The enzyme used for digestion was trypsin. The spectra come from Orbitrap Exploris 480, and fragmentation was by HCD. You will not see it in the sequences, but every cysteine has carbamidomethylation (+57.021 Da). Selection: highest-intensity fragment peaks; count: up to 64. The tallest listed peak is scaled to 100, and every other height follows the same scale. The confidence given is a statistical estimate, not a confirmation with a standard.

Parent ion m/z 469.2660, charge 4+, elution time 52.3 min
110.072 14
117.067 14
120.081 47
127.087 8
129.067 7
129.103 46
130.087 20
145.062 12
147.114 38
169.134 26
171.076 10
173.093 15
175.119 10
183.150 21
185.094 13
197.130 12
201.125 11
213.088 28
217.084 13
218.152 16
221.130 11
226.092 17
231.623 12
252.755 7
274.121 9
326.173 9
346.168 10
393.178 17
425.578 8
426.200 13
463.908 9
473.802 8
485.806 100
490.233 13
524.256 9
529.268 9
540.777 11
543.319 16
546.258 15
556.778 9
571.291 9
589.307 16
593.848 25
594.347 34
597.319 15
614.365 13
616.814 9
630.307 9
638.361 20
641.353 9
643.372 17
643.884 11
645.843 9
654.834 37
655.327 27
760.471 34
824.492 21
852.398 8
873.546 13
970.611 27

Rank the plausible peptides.
1. GSFTPVVTDPITERVKK (prob. 99%)

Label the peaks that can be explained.
117.067 = a2, 120.081 = imm(F), 129.103 = y1-18, 130.087 = y1-17, 145.062 = b2, 147.114 = y1, 169.134 = PV-28 internal, 185.094 = DP-28 internal, 197.130 = PV internal, 201.125 = VT internal, 213.088 = DP internal, 217.084 = TD internal, 274.121 = b3-18, 326.173 = DPI internal, 393.178 = b4, 485.806 = y8(2+), 490.233 = b5, 543.319 = y9(2+), 571.291 = b6-18, 589.307 = b6, 593.848 = y10(2+), 594.347 = y10(2+) 13C, 643.372 = y11(2+), 760.471 = y6, 873.546 = y7, 970.611 = y8